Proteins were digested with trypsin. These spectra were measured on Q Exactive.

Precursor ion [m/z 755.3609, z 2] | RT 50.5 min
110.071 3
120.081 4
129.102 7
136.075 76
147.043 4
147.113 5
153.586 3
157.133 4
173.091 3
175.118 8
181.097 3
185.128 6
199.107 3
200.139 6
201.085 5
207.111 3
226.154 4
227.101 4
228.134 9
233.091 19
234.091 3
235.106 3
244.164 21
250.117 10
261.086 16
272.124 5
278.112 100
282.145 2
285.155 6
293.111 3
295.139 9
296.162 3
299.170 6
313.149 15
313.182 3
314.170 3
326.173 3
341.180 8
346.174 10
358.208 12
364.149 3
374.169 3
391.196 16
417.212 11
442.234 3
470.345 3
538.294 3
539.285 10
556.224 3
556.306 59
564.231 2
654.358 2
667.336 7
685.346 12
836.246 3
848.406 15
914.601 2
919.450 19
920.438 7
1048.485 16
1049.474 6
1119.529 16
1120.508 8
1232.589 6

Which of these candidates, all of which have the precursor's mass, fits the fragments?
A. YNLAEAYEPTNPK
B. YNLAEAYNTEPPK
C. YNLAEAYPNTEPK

Answer: A
Count of matched b and y ions: 11 for A, 9 for B and 9 for C.

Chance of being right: 0.99
What each peak is: y1-H2O (129.102) | immonium Y (136.075) | y1 (147.113) | LA-CO internal (157.133) | AE-CO internal (173.091) | PT-H2O internal (181.097) | LA internal (185.128) | PT internal (199.107) | NL-CO internal (200.139) | AE internal (201.085) | AY-CO internal (207.111) | y2-H2O (226.154) | EP internal (227.101) | NL internal (228.134) | AY internal (235.106) | y2 (244.164) | a2 (250.117) | b2-NH3 (261.086) | AEA internal (272.124) | b2 (278.112) | YE internal (293.111) | PTN-H2O internal (295.139) | NLA internal (299.170) | PTN internal (313.149) | LAE internal (314.170) | y3-NH3 (341.180) | y3 (358.208) | EAY internal (364.149) | b3-NH3 (374.169) | b3 (391.196) | y4-NH3 (442.234) | y5-H2O (538.294) | y5-NH3 (539.285) | y5 (556.306) | y6-H2O (667.336) | y6 (685.346) | y7 (848.406) | y8 (919.450) | y9 (1048.485) | y10 (1119.529)